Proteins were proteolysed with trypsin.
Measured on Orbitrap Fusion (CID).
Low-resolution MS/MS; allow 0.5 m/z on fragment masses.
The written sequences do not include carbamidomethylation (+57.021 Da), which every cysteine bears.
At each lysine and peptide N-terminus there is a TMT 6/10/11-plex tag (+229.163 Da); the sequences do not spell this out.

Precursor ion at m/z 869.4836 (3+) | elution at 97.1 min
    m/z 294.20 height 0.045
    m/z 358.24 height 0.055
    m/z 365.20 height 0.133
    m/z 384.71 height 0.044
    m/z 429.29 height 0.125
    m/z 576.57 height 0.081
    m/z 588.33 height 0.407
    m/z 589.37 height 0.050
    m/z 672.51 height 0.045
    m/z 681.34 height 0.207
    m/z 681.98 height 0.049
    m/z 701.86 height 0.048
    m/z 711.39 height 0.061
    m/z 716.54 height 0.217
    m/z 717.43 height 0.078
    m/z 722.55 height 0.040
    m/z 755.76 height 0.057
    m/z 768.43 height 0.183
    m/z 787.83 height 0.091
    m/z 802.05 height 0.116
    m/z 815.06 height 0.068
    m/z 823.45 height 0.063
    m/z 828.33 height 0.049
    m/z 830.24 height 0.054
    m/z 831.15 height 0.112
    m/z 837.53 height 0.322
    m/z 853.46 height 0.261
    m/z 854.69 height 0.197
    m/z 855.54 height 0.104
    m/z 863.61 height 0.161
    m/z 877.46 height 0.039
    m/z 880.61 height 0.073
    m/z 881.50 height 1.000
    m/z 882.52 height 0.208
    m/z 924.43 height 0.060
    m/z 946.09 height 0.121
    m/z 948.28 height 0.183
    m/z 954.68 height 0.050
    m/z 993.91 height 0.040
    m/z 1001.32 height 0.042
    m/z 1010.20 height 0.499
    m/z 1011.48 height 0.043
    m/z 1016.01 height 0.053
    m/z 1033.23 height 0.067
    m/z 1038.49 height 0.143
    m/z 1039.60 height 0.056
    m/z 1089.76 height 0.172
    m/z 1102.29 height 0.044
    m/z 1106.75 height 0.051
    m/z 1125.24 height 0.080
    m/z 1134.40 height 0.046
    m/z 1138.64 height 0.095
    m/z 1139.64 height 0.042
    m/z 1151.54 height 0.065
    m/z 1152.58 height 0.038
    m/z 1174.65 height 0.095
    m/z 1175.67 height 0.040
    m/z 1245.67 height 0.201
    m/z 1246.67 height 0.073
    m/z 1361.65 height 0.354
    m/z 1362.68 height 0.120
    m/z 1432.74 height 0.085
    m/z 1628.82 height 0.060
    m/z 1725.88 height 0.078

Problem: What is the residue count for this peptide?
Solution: 23 residues.

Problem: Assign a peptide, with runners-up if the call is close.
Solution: QAPGQGLPPVAPILNAHQPSTQR
Posterior probability: 99%
Not ruled out: none

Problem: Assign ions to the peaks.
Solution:
y5: 588.33
y7: 853.46
y8: 924.43
y9: 1038.49
y10: 1151.54
y10 2+: 576.57
y12: 1361.65
y12 2+: 681.34
y13: 1432.74
y15: 1628.82
y15 2+: 815.06
y16: 1725.88
y21 2+: 1089.76
y22 2+: 1125.24
b1: 358.24
b2: 429.29
b5: 711.39
b6: 768.43
b7: 881.50
b10: 1174.65
b11: 1245.67
b16 2+: 877.46
b17 2+: 946.09
b18 2+: 1010.20
b20 2+: 1102.29
y5 13C: 589.37
b7 13C: 882.52
y9 13C: 1039.60
b10 13C: 1175.67
y12 13C: 1362.68

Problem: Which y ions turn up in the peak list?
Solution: y5, y7, y8, y9, y10, y12, y13, y15, y16, y21 and y22.

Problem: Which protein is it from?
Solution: Integrin alpha-7 (ITGA7, Q13683), residues 649 to 671.

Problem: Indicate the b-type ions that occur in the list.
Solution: b1, b2, b5, b6, b7, b10, b11, b16, b17, b18 and b20.

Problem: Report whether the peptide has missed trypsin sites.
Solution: It has none.